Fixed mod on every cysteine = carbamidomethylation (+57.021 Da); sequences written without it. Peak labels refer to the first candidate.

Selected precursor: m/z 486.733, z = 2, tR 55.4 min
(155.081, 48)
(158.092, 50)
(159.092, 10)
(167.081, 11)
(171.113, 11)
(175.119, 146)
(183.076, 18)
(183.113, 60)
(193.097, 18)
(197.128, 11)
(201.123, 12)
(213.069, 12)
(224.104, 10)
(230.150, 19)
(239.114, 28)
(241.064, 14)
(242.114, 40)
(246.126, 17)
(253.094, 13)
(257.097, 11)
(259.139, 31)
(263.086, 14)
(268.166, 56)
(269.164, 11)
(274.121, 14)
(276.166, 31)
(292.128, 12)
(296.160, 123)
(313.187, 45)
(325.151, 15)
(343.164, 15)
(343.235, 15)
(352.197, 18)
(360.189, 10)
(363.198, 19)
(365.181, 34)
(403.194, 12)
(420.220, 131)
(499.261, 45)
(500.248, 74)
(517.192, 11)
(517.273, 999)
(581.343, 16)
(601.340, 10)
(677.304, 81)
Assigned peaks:
175.119	y1 +R
276.166	y2 +T
363.198	y3 +S
420.220	y4 +G
517.273	y5 +P
259.139	y5(2+)
677.304	y6 +C
183.076	b2 +(-17.03)-QA
296.160	b3 +L
158.092	y1-NH3
403.194	y4-NH3
499.261	y5-H2O
500.248	y5-NH3
155.081	a2
268.166	a3
224.104	int PGS-H2O
242.114	int PGS
246.126	int LC-CO
274.121	int LC
343.164	int PGST
Peptide matches:
1. (-17.03)-QALCPGSTR - 99%
Modified residues: cyclisation to pyroglutamate on the N-terminus | Elemental formula: C39H65N13O14S | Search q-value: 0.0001 | Protein: Rho guanine nucleotide exchange factor 2 (Arhgef2, Q60875) | Taxon: Mus musculus | Measured neutral mass: 971.451 Da | Order taken from the database: Q1-A2

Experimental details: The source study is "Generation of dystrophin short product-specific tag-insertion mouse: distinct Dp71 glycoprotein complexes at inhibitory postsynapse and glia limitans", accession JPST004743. The sample derives from Mus musculus. Proteolysis was carried out with trypsin. These are HCD spectra acquired on Q Exactive.